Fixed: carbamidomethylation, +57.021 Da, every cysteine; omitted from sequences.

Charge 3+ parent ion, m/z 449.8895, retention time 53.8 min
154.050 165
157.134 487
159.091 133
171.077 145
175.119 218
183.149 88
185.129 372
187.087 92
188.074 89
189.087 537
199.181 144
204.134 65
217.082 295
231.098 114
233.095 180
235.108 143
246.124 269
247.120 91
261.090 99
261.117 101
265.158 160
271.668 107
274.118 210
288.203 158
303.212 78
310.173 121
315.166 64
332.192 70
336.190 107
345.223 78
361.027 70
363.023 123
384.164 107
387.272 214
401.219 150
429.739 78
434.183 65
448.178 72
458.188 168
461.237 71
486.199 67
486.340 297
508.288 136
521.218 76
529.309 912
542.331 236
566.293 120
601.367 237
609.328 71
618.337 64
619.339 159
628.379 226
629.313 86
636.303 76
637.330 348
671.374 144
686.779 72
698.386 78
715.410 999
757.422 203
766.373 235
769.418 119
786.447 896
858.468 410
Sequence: SESWTEVPERK - confident
Mods: none; Molecular formula: C58H90N16O21; Explained intensity: 25%; Cleavages seen: 6 of 10; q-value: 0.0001; Source protein: SCP2 domain-containing protein (aq_026, O66445); Location: 46-56; Species: Aquifex aeolicus
Peak assignments: 529.309: y4 | 189.087: a2 | 858.468: y7 | 217.082: b2 | 628.379: y5 | 757.422: y6 | 265.158: y4++ | 159.091: W immonium | 566.293: y9++ | 429.739: y7++ | 303.212: y2

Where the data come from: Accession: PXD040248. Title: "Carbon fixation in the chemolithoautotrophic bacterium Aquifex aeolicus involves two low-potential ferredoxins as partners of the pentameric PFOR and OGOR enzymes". Taxonomy: Aquifex aeolicus. Sample details: strain: VF5; material: cells; medium: SME mineral medium with thiosulfate under H2/CO2; time: late exponential phase; extract: total protein extract (5% SDS), S-Trap digestion. The sample was digested using trypsin. The fragmentation method was HCD, and the measurements were made on Q Exactive.